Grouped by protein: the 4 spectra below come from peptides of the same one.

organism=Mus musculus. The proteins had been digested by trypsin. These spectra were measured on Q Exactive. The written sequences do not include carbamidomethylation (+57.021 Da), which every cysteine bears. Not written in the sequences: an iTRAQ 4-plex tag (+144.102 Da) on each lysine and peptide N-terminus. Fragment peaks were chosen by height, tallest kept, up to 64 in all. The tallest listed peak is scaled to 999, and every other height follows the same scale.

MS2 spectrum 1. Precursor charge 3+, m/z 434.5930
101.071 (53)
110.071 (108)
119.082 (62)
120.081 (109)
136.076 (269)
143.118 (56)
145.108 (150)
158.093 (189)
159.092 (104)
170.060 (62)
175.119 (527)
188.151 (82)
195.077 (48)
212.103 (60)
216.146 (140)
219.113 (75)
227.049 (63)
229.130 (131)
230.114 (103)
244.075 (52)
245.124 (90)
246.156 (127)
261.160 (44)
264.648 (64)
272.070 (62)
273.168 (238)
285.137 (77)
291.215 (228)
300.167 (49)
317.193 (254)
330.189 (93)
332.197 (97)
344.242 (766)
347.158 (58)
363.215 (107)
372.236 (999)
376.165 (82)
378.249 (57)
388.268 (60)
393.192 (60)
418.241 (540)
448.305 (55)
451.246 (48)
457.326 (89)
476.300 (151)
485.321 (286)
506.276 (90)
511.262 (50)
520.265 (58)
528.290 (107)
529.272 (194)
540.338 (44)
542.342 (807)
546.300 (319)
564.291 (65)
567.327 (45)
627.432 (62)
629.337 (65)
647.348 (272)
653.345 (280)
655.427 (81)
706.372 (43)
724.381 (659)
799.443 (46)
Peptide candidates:
1. AGVIGLTQTAAR | 0.99
Fragment ions:
mz,ion
101.071,immonium Q
145.108,intact tag
158.093,y1-NH3+
175.119,y1+
188.151,a1+
212.103,internal-TQ-H2O
216.146,b1+
229.130,y2-NH3+
230.114,internal-TQ
246.156,y2+
264.648,y5-H2O++
273.168,b2+
300.167,y3-NH3+
317.193,y3+
344.242,a3+
372.236,b3+
418.241,y4+
457.326,a4+
485.321,b4+
528.290,y5-H2O+
529.272,y5-NH3+
542.342,b5+
546.300,y5+
627.432,a6+
629.337,y6-H2O+
647.348,y6+
655.427,b6+
799.443,y8-H2O+

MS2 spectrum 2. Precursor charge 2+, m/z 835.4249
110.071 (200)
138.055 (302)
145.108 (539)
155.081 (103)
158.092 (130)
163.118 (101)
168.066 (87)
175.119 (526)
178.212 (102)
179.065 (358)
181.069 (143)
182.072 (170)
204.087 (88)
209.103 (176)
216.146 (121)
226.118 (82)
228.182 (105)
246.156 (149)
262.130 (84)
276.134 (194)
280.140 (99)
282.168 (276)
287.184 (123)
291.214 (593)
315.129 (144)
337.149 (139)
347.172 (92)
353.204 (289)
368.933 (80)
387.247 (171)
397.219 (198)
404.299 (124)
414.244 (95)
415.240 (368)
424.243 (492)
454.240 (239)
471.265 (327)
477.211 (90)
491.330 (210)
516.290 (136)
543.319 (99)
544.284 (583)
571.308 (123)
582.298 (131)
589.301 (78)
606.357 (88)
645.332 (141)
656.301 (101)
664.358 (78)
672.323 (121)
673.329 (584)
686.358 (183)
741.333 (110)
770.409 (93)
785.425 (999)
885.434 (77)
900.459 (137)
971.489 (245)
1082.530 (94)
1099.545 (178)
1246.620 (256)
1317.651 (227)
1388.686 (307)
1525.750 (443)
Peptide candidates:
1. HAAFQADVSQGPAAR | 0.99
Fragment ions:
mz,ion
110.071,immonium H
145.108,intact tag
155.081,internal-GP
158.092,y1-NH3+
175.119,y1+
226.118,internal-GPA
246.156,y2+
276.134,internal-FQ
282.168,b1+
315.129,internal-QAD
347.172,internal-AFQ
353.204,b2+
397.219,y4-NH3+
414.244,y4+
424.243,b3+
454.240,y5-NH3+
471.265,y5+
543.319,a4+
571.308,b4+
582.298,y6-NH3+
686.358,y7+
770.409,b6+
785.425,y8+
885.434,b7+
900.459,y9+
971.489,y10+
1082.530,y11-NH3+
1099.545,y11+
1246.620,y12+
1317.651,y13+
1388.686,y14+

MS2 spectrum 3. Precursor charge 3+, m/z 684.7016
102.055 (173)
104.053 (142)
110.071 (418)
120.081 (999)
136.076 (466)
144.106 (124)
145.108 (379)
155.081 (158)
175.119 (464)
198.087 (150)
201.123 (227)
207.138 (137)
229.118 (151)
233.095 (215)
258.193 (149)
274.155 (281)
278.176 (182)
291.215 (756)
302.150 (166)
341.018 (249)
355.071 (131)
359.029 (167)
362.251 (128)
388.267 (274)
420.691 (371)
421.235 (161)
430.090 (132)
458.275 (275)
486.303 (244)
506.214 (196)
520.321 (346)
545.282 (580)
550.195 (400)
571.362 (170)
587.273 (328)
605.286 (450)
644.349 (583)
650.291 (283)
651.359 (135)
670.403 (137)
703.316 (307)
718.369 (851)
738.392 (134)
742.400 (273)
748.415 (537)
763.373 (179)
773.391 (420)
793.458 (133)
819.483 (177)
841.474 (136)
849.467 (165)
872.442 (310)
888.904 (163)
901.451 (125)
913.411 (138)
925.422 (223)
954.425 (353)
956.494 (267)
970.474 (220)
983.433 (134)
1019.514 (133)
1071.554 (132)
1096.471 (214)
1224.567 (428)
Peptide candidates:
1. CNSVLPGFIATPMTQK | 0.99
Fragment ions:
mz,ion
104.053,immonium M
120.081,immonium F
145.108,intact tag
291.215,y1+
302.150,internal-PGF
506.214,b3+
520.321,y3+
587.273,b4-H2O+
605.286,b4+
651.359,y4+
718.369,b5+
748.415,y5+
849.467,y6+
872.442,b7+
1019.514,b8+

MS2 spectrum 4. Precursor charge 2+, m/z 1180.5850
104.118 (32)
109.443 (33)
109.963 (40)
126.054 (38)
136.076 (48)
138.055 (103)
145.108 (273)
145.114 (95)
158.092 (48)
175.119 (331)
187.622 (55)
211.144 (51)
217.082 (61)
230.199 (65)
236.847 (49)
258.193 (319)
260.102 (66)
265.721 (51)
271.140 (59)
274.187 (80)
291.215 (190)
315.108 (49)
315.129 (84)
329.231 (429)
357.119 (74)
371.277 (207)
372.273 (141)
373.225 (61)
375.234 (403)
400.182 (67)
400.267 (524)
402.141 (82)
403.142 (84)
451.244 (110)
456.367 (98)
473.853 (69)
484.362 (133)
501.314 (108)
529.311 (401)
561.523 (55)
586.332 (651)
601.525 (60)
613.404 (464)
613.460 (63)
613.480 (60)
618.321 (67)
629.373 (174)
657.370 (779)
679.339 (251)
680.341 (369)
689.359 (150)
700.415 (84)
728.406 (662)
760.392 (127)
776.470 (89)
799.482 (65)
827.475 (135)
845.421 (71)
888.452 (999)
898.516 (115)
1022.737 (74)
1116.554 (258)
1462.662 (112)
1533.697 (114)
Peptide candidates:
1. LAAEGAAVAACDLDGAAAQDTVR | 0.99
Fragment ions:
mz,ion
145.108,intact tag
158.092,y1-NH3+
175.119,y1+
217.082,internal-DT
230.199,a1+
258.193,b1+
271.140,internal-AAQ
274.187,y2+
315.129,internal-AQD
329.231,b2+
372.273,a3+
375.234,y3+
400.267,b3+
501.314,a4+
529.311,b4+
586.332,b5+
618.321,y5+
629.373,a6+
657.370,b6+
689.359,y6+
700.415,a7+
728.406,b7+
760.392,y7+
799.482,a8+
827.475,b8+
888.452,y9+
898.516,b9+
1116.554,y11+
1462.662,y14+
1533.697,y15+

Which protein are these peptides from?
(3R)-3-hydroxyacyl-CoA dehydrogenase (Hsd17b8, P50171).

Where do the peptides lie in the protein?
LAAEGAAVAACDLDGAAAQDTVR (29-51), HAAFQADVSQGPAAR (67-81), AGVIGLTQTAAR (172-183), CNSVLPGFIATPMTQK (192-207).

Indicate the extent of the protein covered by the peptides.
25%, that is 66 of 259 residues.